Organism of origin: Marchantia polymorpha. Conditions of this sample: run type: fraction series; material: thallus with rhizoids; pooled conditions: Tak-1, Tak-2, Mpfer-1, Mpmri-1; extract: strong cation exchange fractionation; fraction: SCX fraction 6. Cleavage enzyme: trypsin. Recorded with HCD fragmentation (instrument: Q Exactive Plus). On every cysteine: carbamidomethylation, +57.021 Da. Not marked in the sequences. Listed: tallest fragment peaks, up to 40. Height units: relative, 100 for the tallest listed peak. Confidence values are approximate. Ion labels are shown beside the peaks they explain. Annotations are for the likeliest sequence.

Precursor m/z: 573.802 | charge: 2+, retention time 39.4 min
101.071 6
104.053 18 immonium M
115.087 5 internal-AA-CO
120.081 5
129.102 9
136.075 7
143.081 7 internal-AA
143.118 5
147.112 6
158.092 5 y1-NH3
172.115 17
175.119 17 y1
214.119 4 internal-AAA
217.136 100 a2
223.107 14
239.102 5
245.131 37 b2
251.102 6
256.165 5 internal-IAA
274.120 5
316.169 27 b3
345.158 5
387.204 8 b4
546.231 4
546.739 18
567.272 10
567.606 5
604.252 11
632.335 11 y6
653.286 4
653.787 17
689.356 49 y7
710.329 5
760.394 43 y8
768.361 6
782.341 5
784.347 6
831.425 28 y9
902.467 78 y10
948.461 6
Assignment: MIAAAGGAVTER
Probability: 99%
Runners-up: -
Modifications: none | Elemental formula: C47H83N15O16S | Calculated monoisotopic mass: 1145.5863 Da | Intensity explained: 70% | Cleavages seen: 6 of 11 | Stretches of unproven order: M1-I2, G7-E11